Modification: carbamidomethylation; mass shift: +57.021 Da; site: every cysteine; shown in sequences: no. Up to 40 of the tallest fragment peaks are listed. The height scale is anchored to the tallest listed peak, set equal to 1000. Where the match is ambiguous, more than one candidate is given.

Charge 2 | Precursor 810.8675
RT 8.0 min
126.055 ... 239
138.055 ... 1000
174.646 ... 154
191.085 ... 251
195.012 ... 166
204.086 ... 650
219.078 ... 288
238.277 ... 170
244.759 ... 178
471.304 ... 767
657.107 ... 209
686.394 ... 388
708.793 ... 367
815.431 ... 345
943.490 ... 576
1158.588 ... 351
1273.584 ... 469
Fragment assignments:
471.304	y4
943.490	y8
686.394	y6
1158.588	y10
815.431	y7
219.078	b2
191.085	a2
What it could be:
  M[Oxidation]ADESQQESQPARK - 0.90
Modifications: oxidation on M1
Molecular formula: C63H105N21O27S
Theoretical neutral mass: 1619.7209 Da
Precursor error: -0.3 ppm
Explained intensity: 45%
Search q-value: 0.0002
Protein match: Uncharacterized protein LOC100577682 (100577682, A0A7M7GA32)
Residues: 1-14
Taxon: Apis mellifera
Stretches of unproven order: M1-A2, D3-E4, S5-Q6, S9-Q10, P11-K14

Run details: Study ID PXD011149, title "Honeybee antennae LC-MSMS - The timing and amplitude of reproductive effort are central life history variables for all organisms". The biological source of the sample is Apis mellifera. The sample was digested using trypsin. Tandem mass spectra were obtained on Q Exactive.